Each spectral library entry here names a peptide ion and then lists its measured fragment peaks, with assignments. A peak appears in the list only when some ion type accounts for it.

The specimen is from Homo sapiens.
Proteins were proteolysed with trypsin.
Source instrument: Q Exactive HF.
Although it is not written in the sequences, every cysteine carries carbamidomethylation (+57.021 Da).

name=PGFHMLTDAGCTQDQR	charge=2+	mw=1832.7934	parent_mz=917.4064
m/z;Intensity;annotation
110.072;0.727;immonium H
120.081;0.125;immonium F
133.044;0.060;immonium C(cam)
155.082;0.195;b2
175.120;0.243;y1
241.112;0.041;internal-HM-CO
257.141;0.091;internal-FH-CO
269.107;0.222;internal-HM
285.135;0.095;internal-FH
286.152;0.068;y2-NH3
302.151;0.099;b3
303.179;1.000;y2
342.158;0.083;internal-GFH
382.193;0.059;internal-HML
411.216;0.367;a4
416.177;0.066;internal-FHM
439.211;0.431;b4
473.195;0.046;internal-GFHM
542.256;0.090;a5
570.251;0.405;b5
647.313;0.052;y5
655.343;0.075;a6
683.336;0.209;b6
766.376;0.058;b7-H2O
766.837;0.155;y13(2+)
784.378;0.050;b7
807.340;0.052;y6
864.366;0.225;y7
899.411;0.151;b8
908.403;0.112;prec-H2O(2+)
908.903;0.143;prec-NH3(2+)
935.403;0.565;y8
970.449;0.059;b9
1050.429;0.302;y9
1134.453;0.043;y10-NH3
1151.479;0.671;y10
1264.565;0.707;y11
1395.607;0.558;y12
1531.650;0.084;b14
1532.656;0.134;y13
END
Match confidence: high, 99%

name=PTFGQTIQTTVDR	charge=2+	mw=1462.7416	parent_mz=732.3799
m/z;Intensity;annotation
120.081;0.472;immonium F
158.093;0.043;y1-NH3
171.113;0.847;a2
175.120;0.683;y1
181.098;0.646;b2-H2O
186.088;0.065;internal-GQ
199.108;0.613;b2
205.098;0.056;internal-FG
212.104;0.049;internal-QT-H2O
221.129;0.285;internal-TF-CO
230.114;0.046;internal-QT
249.124;0.100;internal-TF
269.126;0.050;internal-GQT-H2O
273.120;0.060;y2-NH3
287.136;0.063;internal-GQT
290.147;0.091;y2
306.148;0.041;internal-TFG
328.167;0.196;b3-H2O
333.157;0.104;internal-FGQ
346.177;0.053;b3
403.199;0.071;b4
434.205;0.060;internal-TFGQ
490.264;0.140;y4
531.258;0.078;b5
591.312;0.316;y5
614.296;0.105;b6-H2O
632.307;0.046;b6
701.361;0.093;y6-H2O
702.347;0.142;y6-NH3
719.371;0.544;y6
723.872;0.034;prec-NH3(2+)
832.456;0.487;y7
915.491;0.061;y8-H2O
933.503;0.820;y8
1043.552;0.041;y9-H2O
1044.539;0.094;y9-NH3
1061.563;0.286;y9
1100.574;0.083;y10-H2O
1101.561;0.159;y10-NH3
1118.585;1.000;y10
1247.645;0.059;y11-H2O
1248.632;0.099;y11-NH3
1265.654;0.880;y11
1348.693;0.062;y12-H2O
1349.682;0.074;y12-NH3
1366.702;0.395;y12
END
Match confidence: high, 99%